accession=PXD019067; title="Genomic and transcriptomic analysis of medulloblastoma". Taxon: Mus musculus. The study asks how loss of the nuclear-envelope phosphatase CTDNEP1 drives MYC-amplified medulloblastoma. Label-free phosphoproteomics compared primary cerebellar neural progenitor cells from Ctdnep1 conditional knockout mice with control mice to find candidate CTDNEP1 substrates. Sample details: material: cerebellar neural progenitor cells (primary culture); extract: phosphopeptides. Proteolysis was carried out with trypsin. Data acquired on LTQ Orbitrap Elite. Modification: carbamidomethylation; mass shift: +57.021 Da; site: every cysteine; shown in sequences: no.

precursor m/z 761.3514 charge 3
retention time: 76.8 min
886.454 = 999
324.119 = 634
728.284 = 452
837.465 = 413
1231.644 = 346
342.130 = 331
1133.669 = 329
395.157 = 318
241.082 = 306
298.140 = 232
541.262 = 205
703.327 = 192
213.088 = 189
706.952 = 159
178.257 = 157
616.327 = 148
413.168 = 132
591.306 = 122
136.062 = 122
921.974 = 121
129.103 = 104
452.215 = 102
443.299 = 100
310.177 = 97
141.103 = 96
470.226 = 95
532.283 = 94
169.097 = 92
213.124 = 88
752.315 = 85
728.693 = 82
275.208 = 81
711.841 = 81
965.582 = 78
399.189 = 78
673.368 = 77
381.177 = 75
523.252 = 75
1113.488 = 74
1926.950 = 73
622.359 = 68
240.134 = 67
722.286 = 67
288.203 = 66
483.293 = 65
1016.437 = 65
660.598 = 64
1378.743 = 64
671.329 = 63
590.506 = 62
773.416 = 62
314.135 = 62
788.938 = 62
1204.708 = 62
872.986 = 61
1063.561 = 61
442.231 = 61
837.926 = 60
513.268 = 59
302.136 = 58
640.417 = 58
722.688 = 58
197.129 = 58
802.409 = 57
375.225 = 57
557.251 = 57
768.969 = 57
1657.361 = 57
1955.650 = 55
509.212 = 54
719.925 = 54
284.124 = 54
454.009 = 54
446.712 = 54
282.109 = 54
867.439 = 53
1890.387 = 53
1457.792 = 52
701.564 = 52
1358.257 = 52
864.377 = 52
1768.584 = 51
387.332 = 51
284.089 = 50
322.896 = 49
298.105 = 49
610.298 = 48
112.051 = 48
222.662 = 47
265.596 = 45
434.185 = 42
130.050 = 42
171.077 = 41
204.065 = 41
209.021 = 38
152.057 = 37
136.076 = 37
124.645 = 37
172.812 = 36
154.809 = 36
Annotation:
ion	m/z
y2	275.208
y4	443.299
y5	610.298
y7	867.439
y9	1063.561
y9^2	532.283
y11	1231.644
y11^2	616.327
y15^2	802.409
y16^2	837.926
y17^2	886.454
y18^2	921.974
y1-H2O	129.103
y6-H3PO4	640.417
y9-H3PO4	965.582
y9-H3PO4^2	483.293
y11-H3PO4	1133.669
y12-H3PO4	1204.708
y16-H3PO4^2	788.938
y17-H3PO4^2	837.465
y18-H3PO4^2	872.986
y19-NH3	1926.950
b2-H3PO4	241.082
b3-H3PO4	342.130
b4-H3PO4	413.168
precursor-H3PO4^3	728.693
internal APA	240.134
internal ETA-H2O	284.124
internal PAE	298.140
internal ETA	302.136
internal ETAP	399.189
internal PAETA	470.226
internal PAETAA	541.262
internal PAPVEK	622.359
Best match: (ac)-S(ph)ETAPAETAAPAPVEKS(ph)PAKK, moderate / (ac)-SET(ph)APAETAAPAPVEKS(ph)PAKK, very low
Positional isomers that this scan does not fully resolve.